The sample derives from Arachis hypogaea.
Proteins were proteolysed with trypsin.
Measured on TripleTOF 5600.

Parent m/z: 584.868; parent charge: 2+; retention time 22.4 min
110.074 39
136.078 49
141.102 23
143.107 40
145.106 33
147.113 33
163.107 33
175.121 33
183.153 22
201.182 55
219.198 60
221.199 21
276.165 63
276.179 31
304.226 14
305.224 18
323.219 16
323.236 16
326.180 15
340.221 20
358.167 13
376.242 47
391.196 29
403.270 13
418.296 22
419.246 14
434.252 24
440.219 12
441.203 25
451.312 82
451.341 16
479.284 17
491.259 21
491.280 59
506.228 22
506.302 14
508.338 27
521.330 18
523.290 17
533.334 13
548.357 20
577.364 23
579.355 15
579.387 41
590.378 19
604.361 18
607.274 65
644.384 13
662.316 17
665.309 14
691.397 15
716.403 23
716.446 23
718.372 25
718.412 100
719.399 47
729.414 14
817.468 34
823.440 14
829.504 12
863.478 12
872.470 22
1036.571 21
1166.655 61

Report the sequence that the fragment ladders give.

Neutral precursor mass: 1167.721 Da, from m/z 584.868 at charge 2+.

y-ion ladder, read starting at the C-terminus, from H2O plus a proton (19.018):
y1 451.312: +432.294 = K(+304.21)
y2 508.338: +57.026 = G
y3 579.387: +71.049 = A
y4 716.446: +137.059 = H
From the last y ion up to MH+: 452.28 = unidentified residues

b ions, from the N-terminus, starting at a proton (1.007):
b(n) 340.221: +339.214 = unidentified residues
b(n) 718.412: +378.191 = unidentified residues
From the last b ion to the whole peptide (MH+, less water): 432.31 = K(+304.21)

The complement of y 716.446 lies 113.07 from b 340.221: L/I

Sequence with mass gaps: <339.214>LHAGK(itraq8). Leu and Ile weigh the same, so both are written L.

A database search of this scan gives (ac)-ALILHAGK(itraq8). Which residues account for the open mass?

339.214 = (ac)-ALI (calculated 339.216)
The peptide's calculated mass is 1167.728 Da.

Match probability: 98%
Ions assigned: 451.312 = y1 +K(itraq8), 508.338 = y2 +G, 579.387 = y3 +A, 716.446 = y4 +H, 829.504 = y5 +L, 340.221 = b3 +(ac)-ALI, 718.412 = b7, 110.074 = imm. H